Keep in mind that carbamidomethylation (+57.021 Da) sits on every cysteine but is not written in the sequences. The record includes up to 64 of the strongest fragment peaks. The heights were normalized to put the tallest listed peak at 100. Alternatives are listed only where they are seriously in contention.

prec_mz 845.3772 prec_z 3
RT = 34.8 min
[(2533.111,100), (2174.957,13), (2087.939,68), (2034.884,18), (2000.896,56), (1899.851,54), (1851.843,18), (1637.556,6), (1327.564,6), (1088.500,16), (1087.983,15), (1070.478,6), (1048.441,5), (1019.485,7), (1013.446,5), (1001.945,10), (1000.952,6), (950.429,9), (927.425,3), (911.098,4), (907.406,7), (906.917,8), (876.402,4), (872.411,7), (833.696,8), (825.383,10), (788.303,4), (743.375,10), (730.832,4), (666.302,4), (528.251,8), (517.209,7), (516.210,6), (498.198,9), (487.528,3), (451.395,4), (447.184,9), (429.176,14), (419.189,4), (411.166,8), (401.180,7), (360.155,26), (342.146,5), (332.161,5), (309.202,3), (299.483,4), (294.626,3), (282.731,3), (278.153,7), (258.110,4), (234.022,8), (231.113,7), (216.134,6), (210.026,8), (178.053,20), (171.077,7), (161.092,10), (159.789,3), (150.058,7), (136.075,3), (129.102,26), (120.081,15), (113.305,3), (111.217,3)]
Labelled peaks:
imm(F) 120.081
imm(Y) 136.075
y_1 150.058
SK internal 216.134
a_2 231.113
y_2 278.153
a_3 332.161
b_3-H2O 342.146
b_3 360.155
a_4 419.189
b_4-H2O 429.176
b_4 447.184
b_5-H2O 516.210
y_4 528.251
y_6 743.375
y_14(2+) 825.383
y_7 872.411
y_15(2+) 906.917
y_16(2+) 950.429
y_17(2+) 1000.952
y_8 1019.485
y_19(2+) 1087.983
b_12 1327.564
y_16 1899.851
y_17 2000.896
y_18 2087.939
y_19 2174.957
Proposed sequence: (-17.03)-QFTSSTSYNRGDSTFESKSYKM
ID confidence: 0.99
Alternatives: none in contention
Mods: cyclisation to pyroglutamate on the N-terminus; Elemental formula: C109H160N28O40S; Theoretical neutral mass: 2533.1067 Da; Share of listed intensity explained: 52%; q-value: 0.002; Organism: Homo sapiens; Order taken from the database: Q1-T3, N9-D12, S13-T14, S17-K18, S19-Y20

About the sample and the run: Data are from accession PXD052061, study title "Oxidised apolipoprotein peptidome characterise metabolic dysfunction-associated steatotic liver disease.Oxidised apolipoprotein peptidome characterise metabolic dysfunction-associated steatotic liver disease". The origin of the sample is Homo sapiens. Protease treatment was omitted before the peptides were measured. Data acquired on Q Exactive.